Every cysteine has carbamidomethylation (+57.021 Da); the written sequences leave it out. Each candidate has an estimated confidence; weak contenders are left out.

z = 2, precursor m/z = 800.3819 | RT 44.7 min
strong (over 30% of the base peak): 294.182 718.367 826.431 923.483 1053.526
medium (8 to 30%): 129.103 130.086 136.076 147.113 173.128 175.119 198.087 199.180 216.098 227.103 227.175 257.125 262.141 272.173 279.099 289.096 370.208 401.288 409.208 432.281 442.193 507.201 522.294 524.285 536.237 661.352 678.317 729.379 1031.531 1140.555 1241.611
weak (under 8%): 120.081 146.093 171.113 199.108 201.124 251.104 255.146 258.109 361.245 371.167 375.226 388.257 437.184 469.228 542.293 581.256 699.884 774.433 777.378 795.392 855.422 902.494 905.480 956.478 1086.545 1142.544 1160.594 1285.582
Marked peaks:
immonium Y: 136.076
y1: 175.119
b2-H2O: 227.103
y2-NH3: 255.146
y2: 272.173
b4-H2O: 442.193
y11++: 678.317
y5: 718.367
y6: 855.422
y7: 956.478
y8: 1053.526
y9: 1140.555
y10: 1241.611
Candidates:
- (ac)-TTNTSPTHPYWPR (0.99)
Explained intensity: 31%; Cleavages seen: 9 of 12; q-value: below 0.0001; Precursor neutral mass: 1598.749 Da; Order not fixed by the main ion series: T1-T2, P9-W11

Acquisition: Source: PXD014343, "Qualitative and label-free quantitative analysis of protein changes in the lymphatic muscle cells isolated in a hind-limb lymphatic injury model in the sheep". Sample source (organism): Ovis aries. Sample details: material: primary lymphatic muscle cells (cultured); medium: DMEM high glucose with 10% fetal bovine serum; pooling: cells pooled from three sheep by leg of origin. Proteolysis: trypsin. The instrument used was Q Exactive.